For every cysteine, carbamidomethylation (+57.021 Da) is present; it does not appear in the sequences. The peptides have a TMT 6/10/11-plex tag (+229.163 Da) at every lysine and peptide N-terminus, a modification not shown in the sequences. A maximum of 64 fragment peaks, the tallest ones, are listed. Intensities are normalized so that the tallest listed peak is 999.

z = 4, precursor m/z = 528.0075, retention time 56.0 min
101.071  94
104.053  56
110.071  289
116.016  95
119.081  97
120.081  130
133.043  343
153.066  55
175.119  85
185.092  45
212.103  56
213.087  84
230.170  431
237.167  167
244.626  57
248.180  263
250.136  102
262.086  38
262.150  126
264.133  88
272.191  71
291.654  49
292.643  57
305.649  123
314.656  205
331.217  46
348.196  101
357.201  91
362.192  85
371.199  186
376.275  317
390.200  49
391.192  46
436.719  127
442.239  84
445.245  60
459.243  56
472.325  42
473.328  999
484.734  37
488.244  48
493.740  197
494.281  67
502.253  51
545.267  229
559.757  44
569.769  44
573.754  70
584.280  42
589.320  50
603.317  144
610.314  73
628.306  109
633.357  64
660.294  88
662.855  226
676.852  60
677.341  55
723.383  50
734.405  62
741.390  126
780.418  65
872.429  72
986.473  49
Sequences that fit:
* CHTIMNCTQTCPK [confident]
Modified residues: only the fixed ones | Elemental formula: C80[13C]8H147N23[15N]2O26S4 | Error: -1.5 ppm | Matched intensity: 58% | Bond coverage: 11 of 12 | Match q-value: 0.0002 | Taxon: Mus musculus
Peak annotations: {"101.071": "imm. Q", "104.053": "imm. M", "110.071": "imm. H", "133.043": "imm. C(cam)", "230.170": "intact tag", "237.167": "y(2)^2", "262.086": "internal CT", "264.133": "b(2)^2", "305.649": "b(3)-18^2", "314.656": "b(3)^2", "362.192": "b(4)-18^2", "371.199": "b(4)^2", "376.275": "y(1)", "390.200": "b(1)", "436.719": "b(5)^2", "473.328": "y(2)", "484.734": "b(6)-18^2", "493.740": "b(6)^2", "573.754": "b(7)^2", "628.306": "b(3)", "633.357": "y(3)", "723.383": "b(4)-18", "734.405": "y(4)", "741.390": "b(4)", "872.429": "b(5)", "986.473": "b(6)"}

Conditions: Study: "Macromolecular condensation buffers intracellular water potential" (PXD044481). Sample species: Mus musculus. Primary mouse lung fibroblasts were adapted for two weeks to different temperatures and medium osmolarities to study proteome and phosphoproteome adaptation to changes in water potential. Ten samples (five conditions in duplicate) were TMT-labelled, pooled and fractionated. Sample conditions: material: primary lung fibroblasts; tmt channels: control, hypoosmotic, hyperosmotic, low temperature, high temperature (duplicates) mixed in one run. The protease used was trypsin. Tandem mass spectra were obtained on Q Exactive by means of HCD fragmentation.